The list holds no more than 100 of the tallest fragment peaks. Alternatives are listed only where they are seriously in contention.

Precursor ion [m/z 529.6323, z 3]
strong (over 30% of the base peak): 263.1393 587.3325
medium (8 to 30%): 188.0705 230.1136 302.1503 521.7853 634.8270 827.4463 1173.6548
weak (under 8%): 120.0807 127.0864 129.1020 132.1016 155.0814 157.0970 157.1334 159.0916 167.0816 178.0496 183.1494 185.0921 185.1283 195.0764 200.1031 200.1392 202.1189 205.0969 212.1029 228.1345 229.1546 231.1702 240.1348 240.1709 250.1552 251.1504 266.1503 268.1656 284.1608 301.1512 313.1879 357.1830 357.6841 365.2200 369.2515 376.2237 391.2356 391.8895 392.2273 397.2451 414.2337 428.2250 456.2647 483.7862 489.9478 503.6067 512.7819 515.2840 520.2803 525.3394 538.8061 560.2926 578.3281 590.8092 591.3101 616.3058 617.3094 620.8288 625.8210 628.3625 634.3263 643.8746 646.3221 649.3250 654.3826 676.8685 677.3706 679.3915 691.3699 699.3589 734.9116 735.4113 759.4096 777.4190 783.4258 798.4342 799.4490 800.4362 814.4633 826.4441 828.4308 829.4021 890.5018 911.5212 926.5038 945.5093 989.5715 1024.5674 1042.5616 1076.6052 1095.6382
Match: TQALPSVIKEEKML
Probability: 99%
Modified residues: none; Elemental formula: C70H123N17O22S; Backbone bonds with an ion: 12 of 13; Species: Homo sapiens; Neutral mass: 1585.875 Da; Residues the ladder does not order: T1-Q2
Marked peaks:
ion	m/z
y1	132.1016
y2	263.1393
y3	391.2356
y4	520.2803
y5	649.3250
y6	777.4190
y7	890.5018
y8	989.5715
y9	1076.6052
y9^2+	538.8061
y10	1173.6548
y10^2+	587.3325
y11^2+	643.8746
y12^2+	679.3915
b2	230.1136
b3	301.1512
b4	414.2337
y6-H2O	759.4096
y10-H2O^2+	578.3281
y13-NH3^2+	734.9116
b2-H2O	212.1029
a2	202.1189
int. PS-CO	157.0970
int. AL-CO	157.1334
int. PS-H2O	167.0816
int. PS	185.0921
int. AL	185.1283
int. QA	200.1031
int. PSV-H2O	266.1503
int. PSV	284.1608
int. QAL	313.1879
int. LPSV	397.2451
int. KEEK	515.2840
int. PSVIK	525.3394
int. PSVIKE	654.3826
y13-NH3^2+ 13C	735.4113

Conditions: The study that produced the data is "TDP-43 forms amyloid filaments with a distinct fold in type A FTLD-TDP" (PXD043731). Organism: Homo sapiens. Protease for the digest: chymotrypsin. MS/MS on Orbitrap Eclipse, fragmentation by HCD.